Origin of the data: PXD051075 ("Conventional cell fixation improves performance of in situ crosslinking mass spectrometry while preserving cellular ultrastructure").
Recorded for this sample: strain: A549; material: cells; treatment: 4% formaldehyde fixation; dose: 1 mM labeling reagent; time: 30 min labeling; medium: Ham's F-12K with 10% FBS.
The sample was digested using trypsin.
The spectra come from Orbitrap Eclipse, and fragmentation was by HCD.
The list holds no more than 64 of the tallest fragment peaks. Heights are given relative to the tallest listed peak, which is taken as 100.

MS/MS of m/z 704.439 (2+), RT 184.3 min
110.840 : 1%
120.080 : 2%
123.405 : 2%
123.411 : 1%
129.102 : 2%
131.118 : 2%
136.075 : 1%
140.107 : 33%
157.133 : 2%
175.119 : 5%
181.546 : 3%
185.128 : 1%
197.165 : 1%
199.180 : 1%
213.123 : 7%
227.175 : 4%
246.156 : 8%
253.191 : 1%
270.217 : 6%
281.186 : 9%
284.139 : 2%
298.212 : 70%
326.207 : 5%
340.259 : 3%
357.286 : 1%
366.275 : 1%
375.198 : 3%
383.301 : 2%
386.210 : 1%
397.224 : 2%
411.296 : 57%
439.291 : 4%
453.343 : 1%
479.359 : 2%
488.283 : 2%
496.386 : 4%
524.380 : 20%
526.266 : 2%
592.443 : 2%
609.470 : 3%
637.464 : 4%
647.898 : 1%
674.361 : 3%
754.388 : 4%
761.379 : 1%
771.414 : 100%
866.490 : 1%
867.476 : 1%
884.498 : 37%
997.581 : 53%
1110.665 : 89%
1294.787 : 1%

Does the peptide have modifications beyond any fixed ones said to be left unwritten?
Yes, it has propionylation on K2.

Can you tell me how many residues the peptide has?
11 residues in total.

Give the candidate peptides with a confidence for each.
LK[Propionyl]LLLPWLEAR
Confidence: 90%

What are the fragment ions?
771.414 y6
1110.665 y9
298.212 b2
411.296 b3
997.581 y8
884.498 y7
524.380 b4
281.186 b2-NH3
246.156 y2
270.217 a2
175.119 y1
637.464 b5
754.388 y6-NH3
496.386 a4
227.175 internal-LL
674.361 y5
375.198 y3
340.259 internal-LLL
609.470 a5
284.139 internal-PW
397.224 internal-LPW
488.283 y4
383.301 a3
526.266 internal-PWLE
386.210 y6++
199.180 internal-LL-CO
1294.787 y10
866.490 y7-H2O
647.898 y10++
867.476 y7-NH3

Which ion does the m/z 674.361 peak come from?
Peak at m/z 674.361, assigned y5: the last 5 residues (WLEAR), charge 1+.

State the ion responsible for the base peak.
m/z 771.414, ion y6, the last 6 residues (PWLEAR), charge 1+.